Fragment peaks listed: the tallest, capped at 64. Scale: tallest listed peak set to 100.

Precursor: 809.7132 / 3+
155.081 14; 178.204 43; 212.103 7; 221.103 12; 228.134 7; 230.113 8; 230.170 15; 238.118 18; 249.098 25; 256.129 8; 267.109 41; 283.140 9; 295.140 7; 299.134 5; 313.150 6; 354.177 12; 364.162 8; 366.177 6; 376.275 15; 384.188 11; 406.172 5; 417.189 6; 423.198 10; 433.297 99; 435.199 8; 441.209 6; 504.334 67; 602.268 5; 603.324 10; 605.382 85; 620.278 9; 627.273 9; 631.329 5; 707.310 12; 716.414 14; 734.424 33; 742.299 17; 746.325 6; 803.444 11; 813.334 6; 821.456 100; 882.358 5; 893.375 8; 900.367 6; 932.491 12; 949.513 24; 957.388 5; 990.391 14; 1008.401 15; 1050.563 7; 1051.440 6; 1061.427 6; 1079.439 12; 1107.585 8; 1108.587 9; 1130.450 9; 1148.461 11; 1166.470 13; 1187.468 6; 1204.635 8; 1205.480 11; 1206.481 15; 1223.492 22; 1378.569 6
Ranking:
1. EHPAGGASGEDASGPGTQSETAGK(+229.16) (confident, 99%)
Calculated mass: 2426.1149 Da
Precursor mass error: +1.2 ppm
Source protein: Nuclear mitotic apparatus protein 1 (Numa1, E9Q7G0)
Protein's organism: Mus musculus
Peak labels: 821.456: y6 | 433.297: y2 | 605.382: y4 | 504.334: y3 | 267.109: b2 | 734.424: y5 | 249.098: b2-H2O | 949.513: y7 | 1223.492: b14 | 238.118: int. PGT-H2O | 1206.481: b14-H2O M+1 | 1008.401: b11 | 230.170: intact tag | 376.275: y1 | 155.081: int. GP | 990.391: b11-H2O | 716.414: y5-H2O | 1166.470: b13 | 932.491: y7-NH3 | 354.177: int. PAGGA | 1079.439: b12 | 707.310: b8 | 803.444: y6-H2O | 384.188: int. PGTQ | 1205.480: b14-H2O | 1148.461: b13-H2O | 620.278: b7 | 1108.587: y9 M+1 | 283.140: int. PAGG | 1204.635: y10 | 893.375: b10 | 230.113: int. TQ | 435.199: b4 | 364.162: b3 | 256.129: int. PGT | 1107.585: y9 | 212.103: int. GPG | 1050.563: y8 | 1061.427: b12-H2O | 417.189: b4-H2O | 441.209: int. PAGGAS | 313.150: int. ASGP | 746.325: b9-H2O | 1051.440: a12 | 602.268: b7-H2O | 299.134: int. SGPG | 631.329: y11++

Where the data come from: Sample: Mus musculus. Recorded for this sample: run type: fraction series; material: liver; genotype: Hlcs floxed; time: 24 h fasted; tmt mix: eGFP-injected control and iCre-injected Hlcs liver knockout; fraction: 23. Enzyme: trypsin. Instrument: Orbitrap Fusion Lumos; fragmentation: HCD.